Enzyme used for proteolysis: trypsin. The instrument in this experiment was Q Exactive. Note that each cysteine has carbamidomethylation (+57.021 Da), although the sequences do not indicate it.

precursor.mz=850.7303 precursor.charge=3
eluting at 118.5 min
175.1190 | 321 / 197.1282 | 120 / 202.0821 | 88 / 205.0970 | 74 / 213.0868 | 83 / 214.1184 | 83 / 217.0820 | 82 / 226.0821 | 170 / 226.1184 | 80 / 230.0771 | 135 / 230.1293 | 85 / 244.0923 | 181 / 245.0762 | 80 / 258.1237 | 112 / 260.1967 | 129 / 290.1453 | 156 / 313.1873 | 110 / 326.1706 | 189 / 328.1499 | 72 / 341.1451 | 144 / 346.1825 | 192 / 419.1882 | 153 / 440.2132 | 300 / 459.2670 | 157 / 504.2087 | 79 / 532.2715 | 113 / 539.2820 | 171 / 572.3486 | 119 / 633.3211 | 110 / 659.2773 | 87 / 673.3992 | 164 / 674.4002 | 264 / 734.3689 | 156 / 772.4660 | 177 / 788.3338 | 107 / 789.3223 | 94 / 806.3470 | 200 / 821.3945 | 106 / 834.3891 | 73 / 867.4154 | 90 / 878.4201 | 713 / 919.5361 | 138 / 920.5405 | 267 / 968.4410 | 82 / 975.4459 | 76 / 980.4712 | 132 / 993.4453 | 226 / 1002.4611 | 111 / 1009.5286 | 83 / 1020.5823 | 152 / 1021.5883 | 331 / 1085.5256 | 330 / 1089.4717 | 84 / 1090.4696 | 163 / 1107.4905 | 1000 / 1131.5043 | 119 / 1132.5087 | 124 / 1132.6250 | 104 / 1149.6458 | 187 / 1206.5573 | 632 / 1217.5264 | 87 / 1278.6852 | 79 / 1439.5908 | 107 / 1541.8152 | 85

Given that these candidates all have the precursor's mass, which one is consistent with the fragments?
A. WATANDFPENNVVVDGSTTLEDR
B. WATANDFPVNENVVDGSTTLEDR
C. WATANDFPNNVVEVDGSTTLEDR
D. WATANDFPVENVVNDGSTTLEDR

Result: D, WATANDFPVENVVNDGSTTLEDR. Matched fragment ions of the b and y series: 12 for A, 13 for B, 13 for C and 16 for D.

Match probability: 0.99
Interpreted peaks:
* 175.1190 = y1
* 197.1282 = internal PV
* 202.0821 = internal ND-CO
* 214.1184 = internal NV
* 217.0820 = internal ED-CO
* 226.0821 = internal EN-H2O
* 230.0771 = internal ND
* 230.1293 = a2
* 244.0923 = internal EN
* 245.0762 = internal ED
* 258.1237 = b2
* 290.1453 = y2
* 313.1873 = internal NVV
* 326.1706 = internal PVE
* 419.1882 = y3
* 440.2132 = internal PVEN
* 532.2715 = y4
* 539.2820 = internal PVENV
* 633.3211 = y5
* 659.2773 = b6
* 734.3689 = y6
* 788.3338 = b7-H2O
* 789.3223 = b7-NH3
* 806.3470 = b7
* 821.3945 = y7
* 878.4201 = y8
* 975.4459 = y9-H2O
* 993.4453 = y9
* 1002.4611 = b9
* 1089.4717 = y10-H2O
* 1090.4696 = y10-NH3
* 1107.4905 = y10
* 1131.5043 = b10
* 1132.5087 = b10 M+1
* 1206.5573 = y11
Looks chimeric with: FGTDEQTFVTILGNR, 2+, precursor 849.43. Ions: b2 205.0970, y3 346.1825, y4 459.2670, y5 572.3486, y6 673.3992, y7 772.4660, y8 919.5361, y9 1020.5823